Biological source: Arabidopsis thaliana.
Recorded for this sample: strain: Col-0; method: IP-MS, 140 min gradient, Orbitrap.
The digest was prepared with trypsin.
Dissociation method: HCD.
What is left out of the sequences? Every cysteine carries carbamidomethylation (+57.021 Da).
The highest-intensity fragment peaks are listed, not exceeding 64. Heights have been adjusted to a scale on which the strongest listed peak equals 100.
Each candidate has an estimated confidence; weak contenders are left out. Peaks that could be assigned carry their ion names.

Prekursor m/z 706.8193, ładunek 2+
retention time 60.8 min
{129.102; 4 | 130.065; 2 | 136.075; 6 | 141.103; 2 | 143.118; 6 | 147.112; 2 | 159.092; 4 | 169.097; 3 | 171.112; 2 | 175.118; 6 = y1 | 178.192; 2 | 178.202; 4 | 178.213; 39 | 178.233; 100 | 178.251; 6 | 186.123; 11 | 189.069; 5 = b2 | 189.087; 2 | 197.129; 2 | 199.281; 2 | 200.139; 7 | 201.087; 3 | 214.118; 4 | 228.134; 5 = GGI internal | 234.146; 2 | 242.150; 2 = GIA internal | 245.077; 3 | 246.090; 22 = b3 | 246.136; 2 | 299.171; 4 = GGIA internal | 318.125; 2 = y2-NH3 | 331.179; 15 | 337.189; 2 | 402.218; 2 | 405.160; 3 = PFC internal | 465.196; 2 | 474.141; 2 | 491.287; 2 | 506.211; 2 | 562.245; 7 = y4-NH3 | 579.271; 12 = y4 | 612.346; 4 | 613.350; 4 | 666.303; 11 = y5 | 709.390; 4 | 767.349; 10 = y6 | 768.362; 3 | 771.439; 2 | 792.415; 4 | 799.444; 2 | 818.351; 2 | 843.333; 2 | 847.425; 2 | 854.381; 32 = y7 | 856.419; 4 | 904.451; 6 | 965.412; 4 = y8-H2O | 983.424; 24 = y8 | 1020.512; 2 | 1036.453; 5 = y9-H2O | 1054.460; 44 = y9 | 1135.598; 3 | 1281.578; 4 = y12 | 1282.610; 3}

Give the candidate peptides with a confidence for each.
  MGGIAESTSPFCR [confident]

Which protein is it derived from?
DNA-directed RNA polymerase I subunit 1 (NRPA1, Q9SVY0), residues 1608 to 1620 (not unique: other genes encoding it, 3).

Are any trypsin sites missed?
Zero missed sites.